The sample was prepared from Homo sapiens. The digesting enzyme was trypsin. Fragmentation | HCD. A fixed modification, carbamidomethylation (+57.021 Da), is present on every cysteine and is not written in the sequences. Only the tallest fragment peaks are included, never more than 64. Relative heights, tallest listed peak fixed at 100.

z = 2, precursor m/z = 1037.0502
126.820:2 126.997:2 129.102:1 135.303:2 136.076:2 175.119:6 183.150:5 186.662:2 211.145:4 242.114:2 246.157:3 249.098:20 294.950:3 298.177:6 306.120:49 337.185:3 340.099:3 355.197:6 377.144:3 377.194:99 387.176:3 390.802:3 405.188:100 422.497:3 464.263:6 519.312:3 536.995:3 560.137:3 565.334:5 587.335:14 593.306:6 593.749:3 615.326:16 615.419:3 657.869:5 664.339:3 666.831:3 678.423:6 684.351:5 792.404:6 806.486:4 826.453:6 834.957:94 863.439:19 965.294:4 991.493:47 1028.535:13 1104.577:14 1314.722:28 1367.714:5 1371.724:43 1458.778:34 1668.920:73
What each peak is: {"175.119": "y1 +R", "246.157": "y2 +A", "464.263": "y4 +AF", "593.306": "y5 +E", "664.339": "y6 +A", "792.404": "y7 +Q", "863.439": "y8 +A", "991.493": "y9 +Q", "1104.577": "y10 +I", "1314.722": "y12 +PL", "657.869": "y12^2", "1371.724": "y13 +G", "1458.778": "y14 +S", "1668.920": "y16 +PL", "834.957": "y16^2", "249.098": "b2 +(-17.03)-QH", "306.120": "b3 +G", "405.188": "b4 +V", "615.326": "b6 +PL", "826.453": "y16-17^2", "387.176": "b4-18", "684.351": "b7-18", "377.194": "a4", "587.335": "a6", "1028.535": "precursor-17^2", "183.150": "internal PL-28", "211.145": "internal PL", "242.114": "internal SGP", "298.177": "internal PLS", "355.197": "internal PLSG", "565.334": "internal PLSGPL"}
What it could be:
  (-17.03)-QHGVPLSGPLIQAQAEAFAR, near certain, 99%
Modifications: cyclisation to pyroglutamate on the N-terminus
Elemental formula: C93H145N27O27
Precursor error: +2.7 ppm
Matched intensity: 92%
From protein: Tigger transposable element-derived protein 5 (TIGD5, Q53EQ6)
Position in protein: 137-156
Organism: Homo sapiens
Residues whose order the peaks leave open: Q1-H2, P5-L6, P9-L10, A17-F18